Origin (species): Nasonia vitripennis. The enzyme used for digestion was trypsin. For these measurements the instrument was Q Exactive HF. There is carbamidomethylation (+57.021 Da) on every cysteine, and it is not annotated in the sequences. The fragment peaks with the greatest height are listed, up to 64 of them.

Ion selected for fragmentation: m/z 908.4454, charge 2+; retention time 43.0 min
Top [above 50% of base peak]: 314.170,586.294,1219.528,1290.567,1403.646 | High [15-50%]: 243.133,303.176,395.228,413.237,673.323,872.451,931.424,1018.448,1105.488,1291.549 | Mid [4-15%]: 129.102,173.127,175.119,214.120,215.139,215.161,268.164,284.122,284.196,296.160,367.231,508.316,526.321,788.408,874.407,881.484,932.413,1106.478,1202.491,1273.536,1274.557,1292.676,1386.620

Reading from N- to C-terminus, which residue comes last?
Residue: arginine (R).

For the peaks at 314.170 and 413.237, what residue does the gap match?
It works out to 99.067, which fits valine (V) (residue mass 99.068).

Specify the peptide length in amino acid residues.
Length: 18 residues.

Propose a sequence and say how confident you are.
ELAVLANSSGSNSPGEQR, 0.99

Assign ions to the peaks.
175.119 is y1, 215.139 is a2, 243.133 is b2, 284.122 is internal PGE, 284.196 is internal LAV, 296.160 is b3-H2O, 303.176 is y2, 314.170 is b3, 395.228 is b4-H2O, 413.237 is b4, 508.316 is b5-H2O, 526.321 is b5, 586.294 is y5, 673.323 is y6, 874.407 is y8, 931.424 is y9, 1018.448 is y10, 1105.488 is y11, 1202.491 is y12-NH3, 1219.528 is y12, 1273.536 is y13-NH3, 1290.567 is y13, 1386.620 is y14-NH3, 1403.646 is y14

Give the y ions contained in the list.
y1, y2, y5, y6, y8, y9, y10, y11, y12, y13 and y14.

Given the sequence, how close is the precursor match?
The theoretical value, m/z 908.4452, yields a relative error of +0.2 ppm.

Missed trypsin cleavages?
None were missed.